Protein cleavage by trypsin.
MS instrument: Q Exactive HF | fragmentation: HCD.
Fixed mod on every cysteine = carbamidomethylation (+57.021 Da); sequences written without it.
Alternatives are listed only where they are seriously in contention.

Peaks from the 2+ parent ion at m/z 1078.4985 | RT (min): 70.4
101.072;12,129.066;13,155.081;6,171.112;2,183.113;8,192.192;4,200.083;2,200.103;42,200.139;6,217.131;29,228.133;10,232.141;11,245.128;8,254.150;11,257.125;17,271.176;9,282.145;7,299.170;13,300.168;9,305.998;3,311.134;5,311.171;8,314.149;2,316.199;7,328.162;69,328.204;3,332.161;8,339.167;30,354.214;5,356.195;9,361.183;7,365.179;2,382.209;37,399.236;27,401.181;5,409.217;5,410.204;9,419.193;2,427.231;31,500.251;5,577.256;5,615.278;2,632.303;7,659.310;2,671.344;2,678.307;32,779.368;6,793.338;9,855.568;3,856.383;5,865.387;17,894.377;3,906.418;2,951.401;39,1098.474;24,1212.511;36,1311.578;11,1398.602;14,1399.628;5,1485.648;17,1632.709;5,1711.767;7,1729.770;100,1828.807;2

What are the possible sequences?
AGAQVPFSSVNFGTDTSEEGR, very high

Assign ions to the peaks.
  101.072 a2
  129.066 b2
  200.103 b3
  200.139 int. QV-28
  228.133 int. QV
  232.141 y2
  245.128 int. PF
  257.125 int. GAQ
  299.170 int. AQV
  300.168 a4
  311.134 b4-17
  314.149 int. PFS-18
  328.162 b4
  332.161 int. PFS
  356.195 int. GAQV
  361.183 y3
  399.236 a5
  409.217 b5-18
  410.204 b5-17
  419.193 int. PFSS
  427.231 b5
  577.256 y5
  632.303 int. PFSSVN
  671.344 b7
  678.307 y6
  793.338 y7
  856.383 y16-18^2
  865.387 y16^2
  894.377 y8
  906.418 y17-17^2
  951.401 y9
  1098.474 y10
  1212.511 y11
  1311.578 y12
  1398.602 y13
  1485.648 y14
  1632.709 y15
  1711.767 y16-18
  1729.770 y16